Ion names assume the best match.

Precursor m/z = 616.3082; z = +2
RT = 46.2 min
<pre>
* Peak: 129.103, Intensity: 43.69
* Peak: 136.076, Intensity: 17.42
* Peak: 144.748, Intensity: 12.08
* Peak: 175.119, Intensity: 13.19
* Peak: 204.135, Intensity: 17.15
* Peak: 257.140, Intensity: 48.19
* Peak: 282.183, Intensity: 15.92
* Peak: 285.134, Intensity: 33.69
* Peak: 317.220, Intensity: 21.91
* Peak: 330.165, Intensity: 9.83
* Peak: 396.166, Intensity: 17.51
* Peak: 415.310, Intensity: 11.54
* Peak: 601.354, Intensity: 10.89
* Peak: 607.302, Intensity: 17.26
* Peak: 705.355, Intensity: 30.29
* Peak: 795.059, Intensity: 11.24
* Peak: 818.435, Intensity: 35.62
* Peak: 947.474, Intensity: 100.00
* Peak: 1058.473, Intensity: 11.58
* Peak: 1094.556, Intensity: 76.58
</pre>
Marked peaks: 175.119 y1 +R | 705.355 y6 | 818.435 y7 +I | 947.474 y8 +E | 1094.556 y9 +F | 285.134 b2 +HF | 396.166 b3-H2O | 257.140 a2 | 607.302 p-H2O++
Sequence: HFEITQETAR, probability 99%
Modified residues: none
Molecular formula: C53H82N16O18
Calculated monoisotopic mass: 1230.5993 Da
Matched intensity: 67%
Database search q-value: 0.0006
Protein match: GEM-interacting protein (Gmip, Q6PGG2)
Residues whose order the peaks leave open: T5-A9

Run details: Material from Mus musculus was analysed. Enzyme used for proteolysis: trypsin. Tandem mass spectra were obtained on Orbitrap Exploris 480 by means of HCD fragmentation.